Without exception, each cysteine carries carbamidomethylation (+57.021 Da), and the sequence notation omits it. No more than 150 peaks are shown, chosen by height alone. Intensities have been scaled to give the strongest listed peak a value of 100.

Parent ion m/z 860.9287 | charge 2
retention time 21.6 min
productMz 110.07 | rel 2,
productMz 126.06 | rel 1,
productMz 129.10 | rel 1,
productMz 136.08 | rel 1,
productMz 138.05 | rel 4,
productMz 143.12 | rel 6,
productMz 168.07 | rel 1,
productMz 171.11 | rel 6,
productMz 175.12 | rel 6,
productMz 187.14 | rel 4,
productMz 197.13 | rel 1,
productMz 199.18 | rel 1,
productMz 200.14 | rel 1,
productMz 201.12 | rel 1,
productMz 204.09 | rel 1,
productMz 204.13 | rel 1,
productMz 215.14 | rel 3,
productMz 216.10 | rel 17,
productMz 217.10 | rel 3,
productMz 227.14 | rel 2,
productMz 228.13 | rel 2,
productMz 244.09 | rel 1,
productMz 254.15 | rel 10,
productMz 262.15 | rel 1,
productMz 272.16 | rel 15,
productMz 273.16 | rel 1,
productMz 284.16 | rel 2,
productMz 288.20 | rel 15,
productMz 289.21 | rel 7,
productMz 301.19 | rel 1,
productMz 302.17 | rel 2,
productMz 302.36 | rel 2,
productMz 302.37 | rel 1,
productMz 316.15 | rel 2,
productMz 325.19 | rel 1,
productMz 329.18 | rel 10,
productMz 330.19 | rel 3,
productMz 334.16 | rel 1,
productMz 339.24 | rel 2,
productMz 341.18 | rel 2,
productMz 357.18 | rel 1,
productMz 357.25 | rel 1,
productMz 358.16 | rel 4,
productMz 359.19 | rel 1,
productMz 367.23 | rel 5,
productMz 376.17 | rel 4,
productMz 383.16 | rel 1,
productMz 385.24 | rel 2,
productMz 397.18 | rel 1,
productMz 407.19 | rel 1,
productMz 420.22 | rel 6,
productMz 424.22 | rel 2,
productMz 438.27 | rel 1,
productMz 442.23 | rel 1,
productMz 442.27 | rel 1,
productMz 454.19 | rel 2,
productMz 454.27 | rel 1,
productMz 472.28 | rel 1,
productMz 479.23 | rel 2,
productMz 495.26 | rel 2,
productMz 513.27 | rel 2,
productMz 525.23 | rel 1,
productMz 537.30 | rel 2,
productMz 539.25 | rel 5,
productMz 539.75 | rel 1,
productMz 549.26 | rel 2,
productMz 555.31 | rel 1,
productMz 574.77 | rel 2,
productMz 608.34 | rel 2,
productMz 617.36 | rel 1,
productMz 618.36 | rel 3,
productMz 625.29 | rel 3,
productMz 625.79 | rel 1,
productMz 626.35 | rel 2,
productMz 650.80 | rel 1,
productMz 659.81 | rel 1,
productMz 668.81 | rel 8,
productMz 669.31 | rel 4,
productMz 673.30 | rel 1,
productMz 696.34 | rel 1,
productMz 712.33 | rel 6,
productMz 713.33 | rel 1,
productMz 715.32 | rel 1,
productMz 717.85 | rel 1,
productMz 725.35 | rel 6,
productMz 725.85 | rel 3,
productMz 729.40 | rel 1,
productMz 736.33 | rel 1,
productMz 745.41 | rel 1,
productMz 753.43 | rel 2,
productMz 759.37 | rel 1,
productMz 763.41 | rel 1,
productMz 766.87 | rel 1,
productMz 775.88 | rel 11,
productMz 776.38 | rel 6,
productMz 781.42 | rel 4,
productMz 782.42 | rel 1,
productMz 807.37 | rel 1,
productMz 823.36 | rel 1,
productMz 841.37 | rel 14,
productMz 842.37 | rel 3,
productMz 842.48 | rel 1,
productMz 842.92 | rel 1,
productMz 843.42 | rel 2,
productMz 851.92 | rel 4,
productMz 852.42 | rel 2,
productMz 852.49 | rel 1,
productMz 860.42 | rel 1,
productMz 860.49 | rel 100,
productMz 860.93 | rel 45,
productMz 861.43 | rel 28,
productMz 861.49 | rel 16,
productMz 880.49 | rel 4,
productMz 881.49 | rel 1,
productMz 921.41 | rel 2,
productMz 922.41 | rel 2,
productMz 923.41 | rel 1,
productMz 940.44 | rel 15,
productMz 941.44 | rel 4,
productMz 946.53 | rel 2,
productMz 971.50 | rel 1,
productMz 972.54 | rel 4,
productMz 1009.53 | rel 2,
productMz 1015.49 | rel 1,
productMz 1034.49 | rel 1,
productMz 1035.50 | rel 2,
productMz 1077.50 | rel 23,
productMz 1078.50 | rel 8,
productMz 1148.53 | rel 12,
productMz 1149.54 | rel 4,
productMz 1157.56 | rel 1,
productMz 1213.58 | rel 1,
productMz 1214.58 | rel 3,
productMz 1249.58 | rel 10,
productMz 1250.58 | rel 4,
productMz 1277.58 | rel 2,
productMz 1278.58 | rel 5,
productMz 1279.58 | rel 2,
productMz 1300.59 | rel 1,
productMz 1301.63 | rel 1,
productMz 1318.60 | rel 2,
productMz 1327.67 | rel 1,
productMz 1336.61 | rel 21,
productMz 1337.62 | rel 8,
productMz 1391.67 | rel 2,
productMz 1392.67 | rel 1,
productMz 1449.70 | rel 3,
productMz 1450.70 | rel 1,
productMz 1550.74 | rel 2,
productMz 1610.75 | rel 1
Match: GITISTAHVEYESASR
Estimated confidence: 99%
PTMs: none; Formula: C73H117N21O27; Monoisotopic mass: 1719.8428 Da; Bond coverage: 13 of 15; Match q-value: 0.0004; Protein: Elongation factor Tu (tuf1, Q5ZYP5); Residues: 60-75; Order not shown by the fragments: G1-I2, S13-A14
Fragment assignments:
ion	m/z
y1	175.12
y2	262.15
y4	420.22
y5	549.26
y6	712.33
y7	841.37
y8	940.44
y9	1077.50
y9^2	539.25
y10	1148.53
y10^2	574.77
y11	1249.58
y11^2	625.29
y12	1336.61
y12^2	668.81
y13	1449.70
y13^2	725.35
y14	1550.74
y14^2	775.88
b2	171.11
b3	272.16
b4	385.24
b5	472.28
b8	781.42
b9	880.49
b10	1009.53
b12	1301.63
y7-18	823.36
y12-18	1318.60
y12-18^2	659.81
y14-18^2	766.87
b3-18	254.15
b4-18	367.23
b5-18	454.27
b6-18	555.31
b7-18	626.35
b8-18	763.41
a2	143.12
a4	357.25
a8	753.43
a9	852.49
p-18^2	851.92
p^2	860.93
IT-28 internal	187.14
IT-18 internal	197.13
IS internal	201.12
IT internal	215.14
TIS-18 internal	284.16
TIS internal	302.17
STAH internal	397.18
immonium H	110.07
immonium Y	136.08
b3 isotope	273.16
y9^2 isotope	539.75
y11^2 isotope	625.79
y12^2 isotope	669.31
y6 isotope	713.33
y13^2 isotope	725.85
y14^2 isotope	776.38
b8 isotope	782.42
y7 isotope	842.37
p-18^2 isotope	852.42
p^2 isotope	861.43
b9 isotope	881.49
y8 isotope	941.44
y9 isotope	1078.50
y10 isotope	1149.54
y11 isotope	1250.58
y12 isotope	1337.62
y13 isotope	1450.70

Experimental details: Sample source (organism): Legionella pneumophila. Enzymatic digestion was performed using trypsin. Instrument: Q Exactive, HCD.